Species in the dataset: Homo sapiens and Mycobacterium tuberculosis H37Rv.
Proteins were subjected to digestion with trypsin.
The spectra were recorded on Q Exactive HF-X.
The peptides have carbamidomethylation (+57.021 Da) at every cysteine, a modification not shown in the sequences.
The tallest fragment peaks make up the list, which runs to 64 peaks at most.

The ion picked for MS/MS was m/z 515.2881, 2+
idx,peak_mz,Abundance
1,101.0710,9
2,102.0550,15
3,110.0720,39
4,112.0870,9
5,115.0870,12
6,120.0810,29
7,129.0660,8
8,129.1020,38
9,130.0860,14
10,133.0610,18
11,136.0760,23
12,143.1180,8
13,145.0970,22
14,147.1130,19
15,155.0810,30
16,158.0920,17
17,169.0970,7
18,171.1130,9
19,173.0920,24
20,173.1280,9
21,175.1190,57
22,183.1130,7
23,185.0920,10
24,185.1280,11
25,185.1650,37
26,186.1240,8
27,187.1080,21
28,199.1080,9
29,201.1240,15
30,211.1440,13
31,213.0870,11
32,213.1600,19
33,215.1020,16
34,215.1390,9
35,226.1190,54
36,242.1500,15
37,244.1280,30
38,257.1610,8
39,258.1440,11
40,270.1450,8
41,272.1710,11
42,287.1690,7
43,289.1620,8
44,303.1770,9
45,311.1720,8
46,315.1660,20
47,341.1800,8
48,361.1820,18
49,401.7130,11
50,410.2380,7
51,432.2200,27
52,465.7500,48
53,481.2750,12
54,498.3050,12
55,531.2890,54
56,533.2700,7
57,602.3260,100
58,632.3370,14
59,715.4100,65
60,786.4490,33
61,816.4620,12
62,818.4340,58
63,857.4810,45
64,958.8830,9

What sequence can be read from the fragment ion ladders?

The precursor at m/z 515.2881, charge 2+, has a neutral mass of 1028.562 Da.

For the y series, read from the C-terminus and start from water plus a proton (19.018):
y1 175.1190: +156.1012 = R
y? 361.1820: +186.0630 = tentatively W, or A + D, or E + G, order unknown
y? 432.2200: +71.0380 = A
y? 531.2890: +99.0690 = V
y? 602.3260: +71.0370 = A
y? 715.4100: +113.0840 = L/I
y? 786.4490: +71.0390 = A
y? 857.4810: +71.0320 = A
Delta mass, final y ion to intact peptide (MH+): 172.09 = tentatively A + T, order unknown

Reading from the N-terminal end, the b series starts at a proton (1.007):
b2 173.0920: +172.0847 = tentatively A + T, order unknown
b3 244.1280: +71.0360 = A
b4 315.1660: +71.0380 = A

These steps get as far as <172.0847>AALAVA<186.0630>R, leaving the gaps open. L is written for L/I.

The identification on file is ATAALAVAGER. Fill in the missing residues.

The gap of 172.0847 is AT, calculated 172.085.
The gap of 186.0630 is GE, calculated 186.064.
Total: 1028.561 Da calculated, 1028.562 Da from the precursor.

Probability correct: 0.99
Labelled peaks: 101.0710 [internal AG-CO] | 102.0550 [immonium E] | 112.0870 [immonium R-NH3] | 129.0660 [internal AG] | 143.1180 [internal AV-CO] | 145.0970 [a(2)] | 155.0810 [b(2)-H2O] | 158.0920 [y(1)-NH3] | 171.1130 [internal AV] | 173.0920 [b(2)] | 175.1190 [y(1)] | 185.1280 [internal AL] | 226.1190 [b(3)-H2O] | 242.1500 [internal AVA] | 244.1280 [b(3)] | 287.1690 [a(4)] | 315.1660 [b(4)] | 361.1820 [y(3)] | 410.2380 [b(5)-H2O] | 432.2200 [y(4)] | 481.2750 [b(6)-H2O] | 531.2890 [y(5)] | 602.3260 [y(6)] | 715.4100 [y(7)] | 786.4490 [y(8)] | 857.4810 [y(9)]